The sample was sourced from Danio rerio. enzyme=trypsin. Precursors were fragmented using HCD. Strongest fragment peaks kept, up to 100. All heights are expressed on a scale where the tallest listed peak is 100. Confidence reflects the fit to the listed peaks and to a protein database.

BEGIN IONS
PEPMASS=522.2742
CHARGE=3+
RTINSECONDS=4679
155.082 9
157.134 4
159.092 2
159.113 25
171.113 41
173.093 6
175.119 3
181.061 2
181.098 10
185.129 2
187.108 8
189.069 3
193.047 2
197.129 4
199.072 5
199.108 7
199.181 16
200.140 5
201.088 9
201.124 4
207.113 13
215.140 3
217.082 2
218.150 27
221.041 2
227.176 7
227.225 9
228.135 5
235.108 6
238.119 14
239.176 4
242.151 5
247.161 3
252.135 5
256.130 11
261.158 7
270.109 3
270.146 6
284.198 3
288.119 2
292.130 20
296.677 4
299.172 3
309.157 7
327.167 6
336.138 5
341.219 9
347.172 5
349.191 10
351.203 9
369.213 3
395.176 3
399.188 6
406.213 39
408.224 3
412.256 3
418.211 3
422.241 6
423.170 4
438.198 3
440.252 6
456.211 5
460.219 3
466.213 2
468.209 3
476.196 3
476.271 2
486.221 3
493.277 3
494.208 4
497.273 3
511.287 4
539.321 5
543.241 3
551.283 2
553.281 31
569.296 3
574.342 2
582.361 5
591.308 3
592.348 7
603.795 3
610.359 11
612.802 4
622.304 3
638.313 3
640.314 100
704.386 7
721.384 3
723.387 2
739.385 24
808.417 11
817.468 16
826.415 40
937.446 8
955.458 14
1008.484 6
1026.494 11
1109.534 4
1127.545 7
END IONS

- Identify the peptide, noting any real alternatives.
  #1 VALGPTAESVSFGMAK - 0.99

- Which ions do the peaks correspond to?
  155.082 (internal GP) | 157.134 (internal AL-CO) | 159.113 (internal SV-CO) | 171.113 (b2) | 173.093 (internal TA) | 181.098 (internal PT-H2O) | 185.129 (internal AL) | 187.108 (internal SV) | 189.069 (internal GM) | 199.072 (internal ES-H2O) | 199.108 (internal PT) | 200.140 (y2-H2O) | 201.088 (internal AE) | 201.124 (y2-NH3) | 207.113 (internal SF-CO) | 217.082 (internal ES) | 218.150 (y2) | 235.108 (internal SF) | 238.119 (internal GPT-H2O) | 242.151 (internal ALG) | 252.135 (internal PTA-H2O) | 256.130 (internal GPT) | 270.109 (internal AES-H2O) | 270.146 (internal PTA) | 284.198 (b3) | 288.119 (internal AES) | 292.130 (internal SFG) | 327.167 (internal GPTA) | 336.138 (internal FGM) | 341.219 (b4) | 349.191 (y3) | 369.213 (internal LGPT) | 399.188 (internal PTAE) | 406.213 (y4) | 423.170 (internal SFGM) | 486.221 (internal PTAES) | 539.321 (b6) | 553.281 (y5) | 582.361 (a7) | 592.348 (b7-H2O) | 603.795 (y12-H2O++) | 610.359 (b7) | 612.802 (y12++) | 622.304 (y6-H2O) | 640.314 (y6) | 721.384 (b8-H2O) | 808.417 (b9-H2O) | 937.446 (y9-H2O) | 955.458 (y9) | 1008.484 (y10-H2O) | 1026.494 (y10) | 1109.534 (y11-H2O) | 1127.545 (y11)

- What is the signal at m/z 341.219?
  The signal at m/z 341.219 corresponds to b4, namely the first 4 residues (VALG), charge 1+.